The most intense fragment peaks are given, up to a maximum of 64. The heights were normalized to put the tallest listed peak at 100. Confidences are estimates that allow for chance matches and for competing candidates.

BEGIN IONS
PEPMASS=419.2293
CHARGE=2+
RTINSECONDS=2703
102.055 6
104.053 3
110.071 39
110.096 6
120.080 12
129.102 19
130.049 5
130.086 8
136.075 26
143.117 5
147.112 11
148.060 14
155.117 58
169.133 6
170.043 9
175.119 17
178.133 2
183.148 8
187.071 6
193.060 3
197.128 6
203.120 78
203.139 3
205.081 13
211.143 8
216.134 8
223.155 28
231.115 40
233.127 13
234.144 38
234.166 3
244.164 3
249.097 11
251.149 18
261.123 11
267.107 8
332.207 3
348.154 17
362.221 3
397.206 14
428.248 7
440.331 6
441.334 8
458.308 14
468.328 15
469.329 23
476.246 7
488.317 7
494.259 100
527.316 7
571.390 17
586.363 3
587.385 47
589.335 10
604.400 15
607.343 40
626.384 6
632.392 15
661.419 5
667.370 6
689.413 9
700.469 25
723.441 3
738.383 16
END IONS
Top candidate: VMIPYSK
Assignment confidence: high
PTMs: none; Elemental formula: C39H64N8O10S; Bond coverage: 6 of 6; Taxon: Vibrio cholerae
Peak identities: 104.053 is imm M, 129.102 is y1-H2O, 130.086 is y1-NH3, 136.075 is imm Y, 147.112 is y1, 203.120 is a2, 216.134 is y2-H2O, 231.115 is b2, 234.144 is y2, 348.154 is int(PYS), 397.206 is y3, 476.246 is y4-H2O, 494.259 is y4, 589.335 is y5-H2O, 607.343 is y5, 738.383 is y6

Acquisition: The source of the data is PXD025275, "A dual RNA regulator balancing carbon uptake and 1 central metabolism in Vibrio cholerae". Organism: Vibrio cholerae O1 biovar El Tor str. N16961. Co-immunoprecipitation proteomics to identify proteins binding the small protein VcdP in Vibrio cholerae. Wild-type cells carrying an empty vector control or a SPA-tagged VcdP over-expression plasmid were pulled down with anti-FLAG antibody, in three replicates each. Experimental condition: material: cell lysate immunoprecipitate; genotype: wild type with SPA-tagged vcdP over-expression plasmid; treatment: anti-FLAG pull-down; medium: LB; time: mid-log phase. The peptides come from proteins digested with trypsin. MS/MS on Q Exactive Plus, fragmentation by HCD.